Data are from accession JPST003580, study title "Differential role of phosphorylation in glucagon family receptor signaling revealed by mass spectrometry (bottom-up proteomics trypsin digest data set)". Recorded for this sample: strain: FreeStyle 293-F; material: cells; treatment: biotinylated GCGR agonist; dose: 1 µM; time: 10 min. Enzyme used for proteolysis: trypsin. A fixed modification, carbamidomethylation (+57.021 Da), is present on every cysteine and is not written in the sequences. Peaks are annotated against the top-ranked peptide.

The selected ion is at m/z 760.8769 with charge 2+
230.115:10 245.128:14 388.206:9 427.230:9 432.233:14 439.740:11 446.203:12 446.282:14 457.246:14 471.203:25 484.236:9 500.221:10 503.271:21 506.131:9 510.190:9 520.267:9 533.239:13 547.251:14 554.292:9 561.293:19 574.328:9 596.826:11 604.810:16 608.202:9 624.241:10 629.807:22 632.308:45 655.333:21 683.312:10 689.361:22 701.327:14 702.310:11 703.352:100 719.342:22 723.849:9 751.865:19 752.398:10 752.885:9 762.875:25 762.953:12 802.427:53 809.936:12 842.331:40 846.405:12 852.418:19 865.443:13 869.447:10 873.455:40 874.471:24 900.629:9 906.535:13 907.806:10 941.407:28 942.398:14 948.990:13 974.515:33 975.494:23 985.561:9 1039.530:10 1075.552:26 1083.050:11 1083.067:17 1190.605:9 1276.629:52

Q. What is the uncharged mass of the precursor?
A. That works out to 1519.739 Da: (m/z − 1.00728) × 2.

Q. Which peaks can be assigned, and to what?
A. 245.13 (b2) | 432.23 (y3) | 446.20 (b4) | 503.27 (y4) | 547.25 (b5) | 629.81 (y12-H2O 2+) | 632.31 (y5) | 701.33 (b7-H2O) | 702.31 (b7-NH3) | 703.35 (y6) | 719.34 (b7) | 751.87 (parent-H2O 2+) | 802.43 (y7) | 873.46 (y8) | 974.52 (y9) | 1075.55 (y10) | 1276.63 (y12)

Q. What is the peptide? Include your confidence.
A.
#1 MLSNTTAVAEAWAR | 99%

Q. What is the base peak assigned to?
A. The peak at m/z 703.352 is the ion y6, which here means the last 6 residues (AEAWAR), charge 1+.

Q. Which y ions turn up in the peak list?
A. y3, y4, y5, y6, y7, y8, y9, y10 and y12.